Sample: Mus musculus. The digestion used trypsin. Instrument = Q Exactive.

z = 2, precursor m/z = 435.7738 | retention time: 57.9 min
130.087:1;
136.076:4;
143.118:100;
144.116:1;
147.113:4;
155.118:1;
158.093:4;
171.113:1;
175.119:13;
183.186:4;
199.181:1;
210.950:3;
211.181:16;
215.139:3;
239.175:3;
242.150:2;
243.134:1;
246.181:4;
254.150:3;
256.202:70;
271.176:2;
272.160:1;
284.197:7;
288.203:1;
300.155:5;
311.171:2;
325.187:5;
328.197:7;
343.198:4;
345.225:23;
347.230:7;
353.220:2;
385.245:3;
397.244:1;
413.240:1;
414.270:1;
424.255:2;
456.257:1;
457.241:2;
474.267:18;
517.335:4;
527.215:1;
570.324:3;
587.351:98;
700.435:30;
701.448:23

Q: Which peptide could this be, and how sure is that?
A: [Carbamidomethyl]-LIIEGIR (very likely, 90%)

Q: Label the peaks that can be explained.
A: 143.12 (a1); 158.09 (y1-17); 171.11 (b1); 175.12 (y1); 215.14 (int(IE-28)); 243.13 (int(IE)); 256.20 (a2); 271.18 (y2-17); 284.20 (b2); 288.20 (y2); 300.16 (int(IEG)); 328.20 (y3-17); 345.23 (y3); 413.24 (int(IIEG)); 456.26 (y4-18); 457.24 (y4-17); 474.27 (y4); 570.32 (y5-17); 587.35 (y5); 700.44 (y6)